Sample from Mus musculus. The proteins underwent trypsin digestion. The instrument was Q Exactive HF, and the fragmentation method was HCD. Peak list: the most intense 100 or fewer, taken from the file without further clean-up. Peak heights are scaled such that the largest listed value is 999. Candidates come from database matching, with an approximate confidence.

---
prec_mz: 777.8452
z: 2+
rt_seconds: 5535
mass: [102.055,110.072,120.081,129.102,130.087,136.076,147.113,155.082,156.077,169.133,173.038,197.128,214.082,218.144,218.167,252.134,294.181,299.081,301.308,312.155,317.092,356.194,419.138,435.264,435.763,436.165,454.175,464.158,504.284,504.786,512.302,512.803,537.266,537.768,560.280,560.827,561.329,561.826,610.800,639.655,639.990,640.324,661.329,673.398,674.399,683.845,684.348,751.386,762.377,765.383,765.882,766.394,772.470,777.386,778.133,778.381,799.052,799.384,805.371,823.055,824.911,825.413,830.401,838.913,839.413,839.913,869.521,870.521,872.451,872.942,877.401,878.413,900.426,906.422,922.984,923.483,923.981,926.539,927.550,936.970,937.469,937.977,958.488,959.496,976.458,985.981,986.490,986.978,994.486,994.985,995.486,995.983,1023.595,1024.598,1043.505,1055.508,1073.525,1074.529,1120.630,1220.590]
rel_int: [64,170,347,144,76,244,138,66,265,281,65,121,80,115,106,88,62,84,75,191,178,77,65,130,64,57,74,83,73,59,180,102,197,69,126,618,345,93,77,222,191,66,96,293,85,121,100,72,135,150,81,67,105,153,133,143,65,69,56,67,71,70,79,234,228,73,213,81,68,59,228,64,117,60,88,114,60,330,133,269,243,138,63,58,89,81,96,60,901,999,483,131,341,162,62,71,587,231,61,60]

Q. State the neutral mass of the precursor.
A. Applying (m/z − 1.00728) × 2 yields 1553.676 Da.

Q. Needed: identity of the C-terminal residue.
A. Histidine, i.e. H.

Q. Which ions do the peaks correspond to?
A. 156.077 [y1], 356.194 [y3], 560.280 [y5], 661.329 [y6], 762.377 [y7], 877.401 [y8], 1073.525 [y10], 537.266 [y10^2+], 1220.590 [y11], 610.800 [y11^2+], 1055.508 [y10-H2O], 214.082 [b3-H2O], 317.092 [b4-H2O], 464.158 [b5-H2O], 312.155 [internal PVD], 110.072 [Imm-H], 120.081 [Imm-F], 537.768 [y10^2+ 13C], 1074.529 [y10 13C]

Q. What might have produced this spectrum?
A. GSSCFPVDTTGFSLH
Certainty: 0.99

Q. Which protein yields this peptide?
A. Beta-adducin (Add2, Q9QYB8), residues 198 to 212.